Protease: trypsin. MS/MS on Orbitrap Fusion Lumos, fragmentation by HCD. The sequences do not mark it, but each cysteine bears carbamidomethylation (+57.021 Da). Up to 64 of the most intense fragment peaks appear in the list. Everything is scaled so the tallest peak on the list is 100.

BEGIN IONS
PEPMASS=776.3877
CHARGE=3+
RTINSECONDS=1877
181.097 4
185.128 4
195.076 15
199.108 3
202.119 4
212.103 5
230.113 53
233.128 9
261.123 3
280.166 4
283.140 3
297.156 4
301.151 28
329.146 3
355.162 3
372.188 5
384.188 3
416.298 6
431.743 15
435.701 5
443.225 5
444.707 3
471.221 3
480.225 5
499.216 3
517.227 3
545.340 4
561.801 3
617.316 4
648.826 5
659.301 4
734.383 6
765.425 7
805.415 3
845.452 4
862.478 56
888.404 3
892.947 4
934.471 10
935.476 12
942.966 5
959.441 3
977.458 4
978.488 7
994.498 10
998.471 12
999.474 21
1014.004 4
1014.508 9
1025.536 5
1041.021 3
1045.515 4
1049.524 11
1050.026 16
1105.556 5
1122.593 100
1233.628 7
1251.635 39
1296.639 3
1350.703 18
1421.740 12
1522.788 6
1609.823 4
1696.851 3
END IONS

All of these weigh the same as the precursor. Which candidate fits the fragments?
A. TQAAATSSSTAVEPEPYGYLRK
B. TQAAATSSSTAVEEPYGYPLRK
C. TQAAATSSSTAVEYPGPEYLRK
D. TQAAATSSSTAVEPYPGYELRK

D, sequence TQAAATSSSTAVEPYPGYELRK. The b and y ions that match come to 20 for A, 19 for B, 21 for C and 24 for D.

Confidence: near certain
Ion assignments: 202.119 [a2], 212.103 [b2-H2O], 230.113 [b2], 233.128 [int PY-CO], 261.123 [int PY], 283.140 [b3-H2O], 301.151 [b3], 355.162 [b4-NH3], 372.188 [b4], 416.298 [y3], 431.743 [y7^2+], 443.225 [b5], 545.340 [y4], 561.801 [y9^2+], 617.316 [y10-H2O^2+], 765.425 [y6], 805.415 [y14^2+], 845.452 [y7-NH3], 862.478 [y7], 888.404 [b10-H2O], 942.966 [y17^2+], 959.441 [b11-H2O], 977.458 [b11], 978.488 [y18^2+], 1014.004 [y19^2+], 1014.508 [y19^2+ isotope], 1025.536 [y8], 1041.021 [y20-NH3^2+], 1049.524 [y20^2+], 1050.026 [y20^2+ isotope], 1122.593 [y9], 1233.628 [y10-H2O], 1251.635 [y10], 1350.703 [y11], 1421.740 [y12], 1522.788 [y13], 1609.823 [y14], 1696.851 [y15]